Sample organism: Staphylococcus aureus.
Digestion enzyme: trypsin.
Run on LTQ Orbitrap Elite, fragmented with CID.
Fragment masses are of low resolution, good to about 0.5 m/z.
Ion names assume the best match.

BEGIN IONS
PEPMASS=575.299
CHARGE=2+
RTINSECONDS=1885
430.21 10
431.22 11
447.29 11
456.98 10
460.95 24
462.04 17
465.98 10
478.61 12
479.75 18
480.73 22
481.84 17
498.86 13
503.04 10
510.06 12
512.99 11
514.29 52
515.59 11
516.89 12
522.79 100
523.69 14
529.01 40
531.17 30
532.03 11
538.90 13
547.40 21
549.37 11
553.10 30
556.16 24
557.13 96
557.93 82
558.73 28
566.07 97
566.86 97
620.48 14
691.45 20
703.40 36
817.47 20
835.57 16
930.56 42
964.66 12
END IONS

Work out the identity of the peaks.
| m/z | ion |
|---|---|
| 430.21 | y4-NH3+ |
| 447.29 | y4+ |
| 522.79 | b9++ |
| 566.07 | p-H2O++ |
| 703.40 | b6+ |
| 817.47 | b7+ |
| 835.57 | y7+ |
| 930.56 | b8+ |
| 964.66 | y8+ |

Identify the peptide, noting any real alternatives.
1. NAEKLFNLNS: confident

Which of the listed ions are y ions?
y4, y7 and y8.

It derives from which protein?
Deoxyribonuclease YcfH (ycfH, A0A8G2M9R9), residues 248 to 257 (not unique: other genes encoding it, 5).